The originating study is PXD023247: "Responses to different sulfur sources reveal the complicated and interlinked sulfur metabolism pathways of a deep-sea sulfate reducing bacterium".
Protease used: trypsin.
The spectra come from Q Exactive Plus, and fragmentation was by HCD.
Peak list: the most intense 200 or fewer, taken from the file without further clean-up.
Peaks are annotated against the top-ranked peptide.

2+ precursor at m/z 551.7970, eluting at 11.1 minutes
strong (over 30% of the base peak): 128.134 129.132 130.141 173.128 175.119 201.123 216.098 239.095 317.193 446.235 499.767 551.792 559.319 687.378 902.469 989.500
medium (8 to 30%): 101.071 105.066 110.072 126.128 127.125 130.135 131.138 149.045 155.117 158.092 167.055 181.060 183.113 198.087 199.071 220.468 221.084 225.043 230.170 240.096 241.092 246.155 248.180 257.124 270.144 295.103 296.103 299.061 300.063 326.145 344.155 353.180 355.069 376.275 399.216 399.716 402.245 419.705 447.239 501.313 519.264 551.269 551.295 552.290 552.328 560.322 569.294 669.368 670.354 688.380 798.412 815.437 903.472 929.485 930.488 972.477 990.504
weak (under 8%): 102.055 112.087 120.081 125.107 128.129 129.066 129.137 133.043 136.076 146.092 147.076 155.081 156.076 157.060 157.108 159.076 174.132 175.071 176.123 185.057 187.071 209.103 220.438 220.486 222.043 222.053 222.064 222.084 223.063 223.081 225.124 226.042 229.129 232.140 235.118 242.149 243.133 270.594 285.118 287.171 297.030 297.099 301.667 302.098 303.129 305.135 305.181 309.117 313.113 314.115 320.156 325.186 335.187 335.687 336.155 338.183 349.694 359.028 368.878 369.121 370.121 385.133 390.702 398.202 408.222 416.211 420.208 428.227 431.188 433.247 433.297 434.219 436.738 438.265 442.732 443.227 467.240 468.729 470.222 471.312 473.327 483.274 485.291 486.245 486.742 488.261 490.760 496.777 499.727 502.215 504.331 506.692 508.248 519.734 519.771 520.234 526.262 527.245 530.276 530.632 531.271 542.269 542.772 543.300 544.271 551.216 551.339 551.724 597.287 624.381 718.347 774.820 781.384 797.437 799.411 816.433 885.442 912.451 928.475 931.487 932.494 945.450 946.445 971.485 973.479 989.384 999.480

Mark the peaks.
imm(Q) (101.071) | imm(E) (102.055) | imm(R-NH3) (112.087) | reporter (126.128) | reporter (127.125) | reporter (128.129) | reporter (128.134) | reporter (129.132) | reporter (129.137) | reporter (130.135) | reporter (130.141) | reporter (131.138) | int SS-CO (147.076) | int SS-H2O (157.060) | y_1-H2O (157.108) | y_1-NH3 (158.092) | a_2 (173.128) | a_2 iso1 (174.132) | int SS (175.071) | y_1 (175.119) | y_1 iso1 (176.123) | b_2-H2O (183.113) | int SQ-H2O (198.087) | b_2 (201.123) | int SQ (216.098) | int IE-H2O (225.124) | y_2-NH3 (229.129) | int QI (242.149) | int IE (243.133) | y_2 (246.155) | int QQ (257.124) | b_3-H2O (270.144) | int SSQ-H2O (285.118) | int SSQ (303.129) | y_3 (317.193) | int SQQ-H2O (326.145) | y_6-H2O^2+ (335.187) | y_6-H2O^2+ iso1 (335.687) | int SQQ (344.155) | b_4-H2O (398.202) | y_7-H2O^2+ (399.216) | y_7-H2O^2+ iso1 (399.716) | y_7^2+ (408.222) | b_4 (416.211) | y_4-H2O (428.227) | int SSQQ (431.188) | y_8-H2O^2+ (442.732) | y_8-NH3^2+ (443.227) | y_4 (446.235) | y_4 iso1 (447.239) | y_9-H2O^2+ (486.245) | b_5-H2O (526.262) | b_5-NH3 (527.245) | b_5 (544.271) | prec^2+ (551.792) | prec^2+ iso1 (552.290) | y_5 (559.319) | y_5 iso1 (560.322) | y_6-H2O (669.368) | y_6-NH3 (670.354) | y_6 (687.378) | y_6 iso1 (688.380) | y_7-NH3 (798.412) | y_7-NH3 iso1 (799.411) | y_7 (815.437) | y_7 iso1 (816.433) | y_8-NH3 (885.442) | y_8 (902.469) | y_8 iso1 (903.472) | b_9 (928.475) | y_9-H2O (971.485) | y_9-NH3 (972.477) | y_9-NH3 iso1 (973.479) | y_9 (989.500) | y_9 iso1 (990.504)

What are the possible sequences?
ISSQQIEAAR (0.99)